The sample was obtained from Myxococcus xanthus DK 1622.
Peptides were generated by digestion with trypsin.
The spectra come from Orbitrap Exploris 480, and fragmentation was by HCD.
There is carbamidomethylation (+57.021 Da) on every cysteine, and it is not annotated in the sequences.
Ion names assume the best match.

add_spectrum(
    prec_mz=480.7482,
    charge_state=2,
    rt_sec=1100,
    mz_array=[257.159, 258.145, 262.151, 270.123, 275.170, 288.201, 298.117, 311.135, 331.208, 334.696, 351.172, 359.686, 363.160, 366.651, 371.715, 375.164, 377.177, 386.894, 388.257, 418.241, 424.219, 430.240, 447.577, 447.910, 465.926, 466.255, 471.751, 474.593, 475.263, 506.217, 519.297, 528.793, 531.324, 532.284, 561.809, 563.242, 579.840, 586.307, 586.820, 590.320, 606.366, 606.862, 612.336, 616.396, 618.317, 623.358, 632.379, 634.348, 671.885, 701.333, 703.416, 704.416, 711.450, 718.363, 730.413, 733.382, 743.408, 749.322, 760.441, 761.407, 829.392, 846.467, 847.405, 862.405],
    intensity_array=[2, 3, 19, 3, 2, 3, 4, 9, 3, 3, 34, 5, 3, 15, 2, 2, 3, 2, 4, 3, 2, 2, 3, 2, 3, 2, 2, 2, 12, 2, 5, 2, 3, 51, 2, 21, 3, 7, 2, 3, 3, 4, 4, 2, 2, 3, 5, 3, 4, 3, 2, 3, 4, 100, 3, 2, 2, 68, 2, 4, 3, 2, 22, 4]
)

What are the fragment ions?
ion	m/z
y2-NH3+	257.16
y3+	331.21
y7-NH3++	351.17
y7++	359.69
y4+	418.24
y5+	475.26
y6+	532.28
y7-NH3+	701.33
y7+	718.36
y8-H2O+	829.39
y8+	847.41

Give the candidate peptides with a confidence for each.
IEWGGSGVR
Match confidence: near certain, 99%
Other possibilities: none

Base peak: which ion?
The peak at m/z 718.363 belongs to y7+, i.e. the last 7 residues (WGGSGVR), charge 1+.

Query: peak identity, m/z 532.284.
The peak at m/z 532.284 is the ion y6+, which here means the last 6 residues (GGSGVR), charge 1+.